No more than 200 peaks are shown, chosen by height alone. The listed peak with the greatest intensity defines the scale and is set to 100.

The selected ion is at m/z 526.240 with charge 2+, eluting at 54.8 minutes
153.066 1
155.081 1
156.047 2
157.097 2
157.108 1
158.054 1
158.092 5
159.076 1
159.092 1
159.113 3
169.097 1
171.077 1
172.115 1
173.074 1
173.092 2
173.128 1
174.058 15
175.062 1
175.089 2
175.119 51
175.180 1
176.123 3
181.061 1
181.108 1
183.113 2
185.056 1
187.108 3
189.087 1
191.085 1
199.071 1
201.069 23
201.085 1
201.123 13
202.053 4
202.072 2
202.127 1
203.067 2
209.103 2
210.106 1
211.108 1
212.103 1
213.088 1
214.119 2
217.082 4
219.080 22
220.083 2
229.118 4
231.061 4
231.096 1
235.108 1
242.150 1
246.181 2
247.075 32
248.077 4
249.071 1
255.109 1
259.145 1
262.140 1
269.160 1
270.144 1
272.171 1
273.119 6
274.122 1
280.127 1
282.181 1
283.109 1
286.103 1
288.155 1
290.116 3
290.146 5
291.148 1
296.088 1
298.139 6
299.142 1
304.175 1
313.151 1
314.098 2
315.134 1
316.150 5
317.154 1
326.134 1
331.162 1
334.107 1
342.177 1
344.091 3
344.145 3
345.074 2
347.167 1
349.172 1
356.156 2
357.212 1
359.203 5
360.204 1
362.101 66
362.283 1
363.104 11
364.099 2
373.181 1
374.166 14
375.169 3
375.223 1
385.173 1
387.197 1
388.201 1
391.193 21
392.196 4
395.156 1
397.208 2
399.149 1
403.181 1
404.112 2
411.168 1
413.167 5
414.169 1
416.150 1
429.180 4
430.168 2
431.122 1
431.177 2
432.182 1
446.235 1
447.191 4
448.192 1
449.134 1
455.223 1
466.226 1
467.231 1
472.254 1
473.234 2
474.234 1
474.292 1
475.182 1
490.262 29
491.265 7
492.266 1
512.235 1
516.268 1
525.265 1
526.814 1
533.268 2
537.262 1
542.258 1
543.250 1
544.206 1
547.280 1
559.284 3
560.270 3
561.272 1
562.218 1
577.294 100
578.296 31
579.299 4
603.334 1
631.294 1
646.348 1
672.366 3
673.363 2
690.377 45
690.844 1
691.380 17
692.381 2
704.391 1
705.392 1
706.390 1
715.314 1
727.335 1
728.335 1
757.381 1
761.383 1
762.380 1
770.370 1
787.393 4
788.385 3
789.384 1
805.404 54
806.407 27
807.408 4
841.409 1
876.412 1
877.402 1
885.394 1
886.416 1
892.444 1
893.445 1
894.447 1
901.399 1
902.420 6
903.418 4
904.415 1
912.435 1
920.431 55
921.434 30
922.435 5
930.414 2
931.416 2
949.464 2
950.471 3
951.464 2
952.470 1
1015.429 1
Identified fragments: 175.12 y1, 290.15 y2, 391.19 y3, 490.26 y4, 577.29 y5, 690.38 y6, 805.40 y7, 920.43 y8, 247.08 b2, 362.10 b3, 475.18 b4, 562.22 b5, 157.11 y1-18, 158.09 y1-17, 273.12 y2-17, 373.18 y3-18, 374.17 y3-17, 472.25 y4-18, 473.23 y4-17, 559.28 y5-18, 560.27 y5-17, 672.37 y6-18, 787.39 y7-18, 788.39 y7-17, 902.42 y8-18, 344.09 b3-18, 544.21 b5-18, 219.08 a2, 334.11 a3, 447.19 a4, 159.11 int(SV-28), 169.10 int(SV-18), 173.13 int(LS-28), 183.11 int(LS-18), 187.11 int(SV), 189.09 int(TD-28), 199.07 int(TD-18), 201.12 int(LS), 203.07 int(DD-28), 217.08 int(TD), 229.12 int(DL), 231.06 int(DD), 270.14 int(SVT-18), 288.16 int(SVT), 298.14 int(DLS-18), 316.15 int(DLS), 344.15 int(DDL), 403.18 int(SVTD), 431.18 int(DDLS), 176.12 y1 iso1, 202.13 int(LS) iso1, 220.08 a2 iso1, 248.08 b2 iso1, 274.12 y2-17 iso1, 291.15 y2 iso1, 299.14 int(DLS-18) iso1, 317.15 int(DLS) iso1, 363.10 b3 iso1, 375.17 y3-17 iso1, 392.20 y3 iso1, 432.18 int(DDLS) iso1, 448.19 a4 iso1, 474.23 y4-17 iso1, 491.27 y4 iso1, 492.27 y4 iso2, 561.27 y5-17 iso1, 578.30 y5 iso1, 579.30 y5 iso2, 691.38 y6 iso1, 692.38 y6 iso2, 789.38 y7-17 iso1, 806.41 y7 iso1, 807.41 y7 iso2, 903.42 y8-18 iso1, 904.42 y8-18 iso2, 921.43 y8 iso1, 922.44 y8 iso2
Best candidate: MDDLSVTDR (confidence 0.99)
Theoretical neutral mass: 1050.4652 Da
Matched intensity: 81%
Bond coverage: 8 of 8
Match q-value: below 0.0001
Protein match: Succinate dehydrogenase flavoprotein subunit (sdhA, Q5LXE8)
Protein positions: 497-505
Protein's organism: Ruegeria pomeroyi
Order taken from the database: none
Looks chimeric with: VGGMTEVEVK (2+, m/z 524.77): 157.10 b2, 214.12 b3, 246.18 y2, 375.22 y3, 474.29 y4, 603.33 y5, 892.44 y8, 949.46 y9

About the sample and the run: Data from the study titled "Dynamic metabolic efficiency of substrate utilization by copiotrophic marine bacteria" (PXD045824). Organisms in this study: Alteromonas macleodii and Ruegeria pomeroyi DSS-3. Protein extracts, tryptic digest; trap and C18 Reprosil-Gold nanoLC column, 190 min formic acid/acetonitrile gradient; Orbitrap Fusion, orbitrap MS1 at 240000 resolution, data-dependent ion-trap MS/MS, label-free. Recorded for this sample: strain: DSS-3; material: cells; medium: glucose + acetate. Proteins were digested with trypsin. Acquisition instrument: Orbitrap Fusion.